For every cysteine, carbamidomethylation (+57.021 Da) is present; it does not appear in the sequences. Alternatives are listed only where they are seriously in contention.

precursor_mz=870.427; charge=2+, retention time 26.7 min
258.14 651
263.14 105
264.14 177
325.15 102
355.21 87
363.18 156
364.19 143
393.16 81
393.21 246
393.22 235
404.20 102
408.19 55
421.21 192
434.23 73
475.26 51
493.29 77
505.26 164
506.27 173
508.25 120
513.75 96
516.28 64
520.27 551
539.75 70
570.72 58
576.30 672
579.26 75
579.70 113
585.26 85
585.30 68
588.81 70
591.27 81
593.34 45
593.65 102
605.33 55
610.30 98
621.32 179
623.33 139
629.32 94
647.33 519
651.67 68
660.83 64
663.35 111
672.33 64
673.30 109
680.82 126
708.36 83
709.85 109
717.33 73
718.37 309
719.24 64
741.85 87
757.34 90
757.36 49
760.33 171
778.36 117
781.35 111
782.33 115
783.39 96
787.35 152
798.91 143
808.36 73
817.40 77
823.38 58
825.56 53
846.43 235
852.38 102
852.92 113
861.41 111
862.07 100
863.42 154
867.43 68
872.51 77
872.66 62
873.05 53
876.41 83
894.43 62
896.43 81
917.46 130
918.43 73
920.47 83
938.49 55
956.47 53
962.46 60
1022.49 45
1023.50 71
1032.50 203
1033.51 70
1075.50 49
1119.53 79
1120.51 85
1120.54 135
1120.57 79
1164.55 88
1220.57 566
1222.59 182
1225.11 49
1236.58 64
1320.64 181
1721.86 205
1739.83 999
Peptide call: SGLYVTSDAQAAAAAESK
Estimated probability: 0.99
Modifications: none | Elemental formula: C73H118N20O29 | Theoretical neutral mass: 1738.8374 Da | Explained intensity: 45% | Bonds covered: 11 of 17 | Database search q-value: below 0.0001 | Source protein: Peptide methionine sulfoxide reductase MsrA 1 (msrA1, Q9A9I6) | Location: 139-156 | Residues the ladder does not order: S1-L3, A14-K18
Peak annotations:
mz,ion
258.14,b3
421.21,b4
505.26,y5
520.27,b5
576.30,y6
621.32,b6
629.32,y7-H2O
647.33,y7
708.36,b7
718.37,y8
741.85,y15^2+
823.38,b8
846.43,y9
861.41,precursor-H2O^2+
876.41,b9-H2O
894.43,b9
917.46,y10
1022.49,b10
1032.50,y11
1075.50,b11-H2O
1119.53,y12
1164.55,b12
1220.57,y13
1739.83,precursor

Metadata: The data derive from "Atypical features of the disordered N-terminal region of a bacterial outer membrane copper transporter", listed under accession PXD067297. Source species: Caulobacter vibrioides NA1000. Experimental condition: strain: NA1000; medium: PYE. The digestion used trypsin. The peptides were measured on timsTOF Pro.